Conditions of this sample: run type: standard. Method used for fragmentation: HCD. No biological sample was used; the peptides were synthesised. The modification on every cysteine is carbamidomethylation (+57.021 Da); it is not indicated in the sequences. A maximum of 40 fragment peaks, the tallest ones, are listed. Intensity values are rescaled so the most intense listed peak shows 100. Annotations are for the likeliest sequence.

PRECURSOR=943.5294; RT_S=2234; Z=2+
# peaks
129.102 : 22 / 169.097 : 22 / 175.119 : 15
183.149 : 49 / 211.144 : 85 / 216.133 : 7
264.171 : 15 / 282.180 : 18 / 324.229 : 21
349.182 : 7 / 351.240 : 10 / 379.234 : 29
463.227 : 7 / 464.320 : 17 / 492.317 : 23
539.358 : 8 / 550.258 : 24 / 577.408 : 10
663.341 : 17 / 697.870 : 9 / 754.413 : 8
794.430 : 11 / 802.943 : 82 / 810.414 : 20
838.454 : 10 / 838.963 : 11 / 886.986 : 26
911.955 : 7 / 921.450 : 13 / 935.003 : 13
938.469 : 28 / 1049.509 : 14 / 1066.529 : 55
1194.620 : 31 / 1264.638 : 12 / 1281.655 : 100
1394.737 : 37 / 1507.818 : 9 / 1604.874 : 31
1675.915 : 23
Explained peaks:
mz,ion
175.119,y1
349.182,y3
463.227,y4
550.258,y5
663.341,y6
810.414,y7
938.469,y8
1066.529,y9
1194.620,y10
1281.655,y11
1394.737,y12
697.870,y12^2
1507.818,y13
754.413,y13^2
1604.874,y14
802.943,y14^2
1675.915,y15
838.454,y15^2
886.986,y16^2
211.144,b2
282.180,b3
379.234,b4
492.317,b5
921.450,y8-17
1049.509,y9-17
1264.638,y11-17
794.430,y14-17^2
264.171,b3-18
183.149,a2
351.240,a4
464.320,a5
169.097,int PA
216.133,int SK
324.229,int PLI
539.358,int PLISK
838.963,y15^2 13C
Putative peptide: LPAPLISKQQFLSNSSR
Confidence in the match: 99%
Formula: C84H140N24O25 | Calculated mass: 1885.0421 Da | Error: +1.1 ppm | Backbone bonds with an ion: 15 of 16 | Neutral mass: 1885.044 Da | Order taken from the database: none